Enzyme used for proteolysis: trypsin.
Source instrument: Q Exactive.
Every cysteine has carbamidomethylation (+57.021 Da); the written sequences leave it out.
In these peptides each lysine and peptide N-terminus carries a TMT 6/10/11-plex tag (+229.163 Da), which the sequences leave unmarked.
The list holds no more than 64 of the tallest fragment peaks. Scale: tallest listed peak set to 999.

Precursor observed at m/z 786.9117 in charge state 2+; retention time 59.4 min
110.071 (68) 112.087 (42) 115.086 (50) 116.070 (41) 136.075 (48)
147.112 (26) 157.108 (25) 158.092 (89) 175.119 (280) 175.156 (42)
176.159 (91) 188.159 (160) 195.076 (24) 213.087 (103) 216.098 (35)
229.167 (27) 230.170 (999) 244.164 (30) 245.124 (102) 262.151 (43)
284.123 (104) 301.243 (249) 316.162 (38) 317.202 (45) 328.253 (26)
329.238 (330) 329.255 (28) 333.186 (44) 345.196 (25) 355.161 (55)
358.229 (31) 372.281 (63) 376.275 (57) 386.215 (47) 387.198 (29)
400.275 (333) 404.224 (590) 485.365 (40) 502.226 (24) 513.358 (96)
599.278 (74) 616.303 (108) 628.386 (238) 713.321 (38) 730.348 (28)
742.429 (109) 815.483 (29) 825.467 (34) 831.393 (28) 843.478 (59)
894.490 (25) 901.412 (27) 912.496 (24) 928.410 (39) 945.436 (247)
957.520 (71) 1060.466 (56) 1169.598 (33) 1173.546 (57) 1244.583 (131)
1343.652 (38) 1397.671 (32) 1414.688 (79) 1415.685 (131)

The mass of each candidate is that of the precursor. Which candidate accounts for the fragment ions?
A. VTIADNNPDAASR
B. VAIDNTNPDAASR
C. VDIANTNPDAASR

Choice B, VAIDNTNPDAASR. A count of matched b and y ions gives 11 for A, 19 for B and 15 for C.

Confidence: 0.99
Peak assignments: 112.087 (imm. R-NH3) | 157.108 (y1-H2O+) | 158.092 (y1-NH3+) | 175.119 (y1+) | 213.087 (internal PD) | 216.098 (internal NT) | 230.170 (intact tag) | 245.124 (y2-NH3+) | 262.151 (y2+) | 284.123 (internal PDA) | 301.243 (a1+) | 316.162 (y3-NH3+) | 329.238 (b1+) | 333.186 (y3+) | 355.161 (internal PDAA) | 372.281 (a2+) | 386.215 (y4-H2O+) | 387.198 (y4-NH3+) | 400.275 (b2+) | 404.224 (y4+) | 485.365 (a3+) | 502.226 (y5-NH3+) | 513.358 (b3+) | 599.278 (y6-NH3+) | 616.303 (y6+) | 628.386 (b4+) | 713.321 (y7-NH3+) | 730.348 (y7+) | 742.429 (b5+) | 815.483 (a6+) | 825.467 (b6-H2O+) | 831.393 (y8+) | 843.478 (b6+) | 928.410 (y9-NH3+) | 945.436 (y9+) | 957.520 (b7+) | 1060.466 (y10+) | 1169.598 (b9+) | 1173.546 (y11+) | 1244.583 (y12+)